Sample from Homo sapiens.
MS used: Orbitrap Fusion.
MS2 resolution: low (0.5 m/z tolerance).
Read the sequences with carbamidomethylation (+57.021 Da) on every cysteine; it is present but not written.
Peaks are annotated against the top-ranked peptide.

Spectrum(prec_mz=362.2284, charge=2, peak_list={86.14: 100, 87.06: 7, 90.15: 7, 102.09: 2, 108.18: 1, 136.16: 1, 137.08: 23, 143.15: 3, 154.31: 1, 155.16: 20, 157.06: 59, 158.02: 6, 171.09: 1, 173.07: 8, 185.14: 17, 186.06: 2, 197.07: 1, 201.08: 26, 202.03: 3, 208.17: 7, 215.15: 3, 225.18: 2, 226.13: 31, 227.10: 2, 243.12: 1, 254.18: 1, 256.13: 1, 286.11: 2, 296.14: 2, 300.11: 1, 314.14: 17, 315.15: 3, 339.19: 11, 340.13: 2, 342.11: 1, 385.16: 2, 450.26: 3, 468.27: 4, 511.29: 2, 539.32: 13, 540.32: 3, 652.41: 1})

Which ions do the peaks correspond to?
155.16 -> y1 +K[Label:13C(6)15N(2)]; 226.13 -> y2 +A; 339.19 -> y3 +I; 468.27 -> y4 +E; 539.32 -> y5 +A; 185.14 -> b2 +AL; 385.16 -> b4 +AE; 137.08 -> y1-18; 208.17 -> y2-18; 450.26 -> y4-18; 157.06 -> a2; 86.14 -> imm. L/I; 540.32 -> y5 isotope

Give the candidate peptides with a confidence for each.
ALAEIAK[Label:13C(6)15N(2)]
Certainty: almost certain

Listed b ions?
b2 and b4.